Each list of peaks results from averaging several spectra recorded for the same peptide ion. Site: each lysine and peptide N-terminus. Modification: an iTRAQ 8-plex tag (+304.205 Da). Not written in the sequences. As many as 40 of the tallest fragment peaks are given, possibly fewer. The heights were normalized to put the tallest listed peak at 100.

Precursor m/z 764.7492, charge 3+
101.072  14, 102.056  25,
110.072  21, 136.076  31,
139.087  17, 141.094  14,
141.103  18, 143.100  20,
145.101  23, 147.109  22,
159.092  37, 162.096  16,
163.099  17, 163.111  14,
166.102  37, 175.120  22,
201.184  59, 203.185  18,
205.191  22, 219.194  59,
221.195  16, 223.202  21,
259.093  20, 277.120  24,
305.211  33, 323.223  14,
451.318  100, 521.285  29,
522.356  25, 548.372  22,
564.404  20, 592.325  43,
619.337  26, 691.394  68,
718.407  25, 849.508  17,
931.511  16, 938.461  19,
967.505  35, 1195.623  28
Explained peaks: {"102.056": "E immonium", "305.211": "intact tag", "451.318": "y1", "521.285": "b2", "564.404": "y2", "592.325": "b3", "691.394": "b4", "849.508": "y5", "967.505": "b6", "1195.623": "b8"}
Candidates:
#1 TDAVFELDFTGNNLK [near certain, 99%]
Molecular formula: C89[13C]14H162N24[15N]2O32
Calculated monoisotopic mass: 2291.2259 Da
Matched intensity: 36%
Protein match: N-acetylneuraminate epimerase (nanM, P39371)

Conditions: The biological material was derived from Escherichia coli. Ion dissociation was performed by HCD.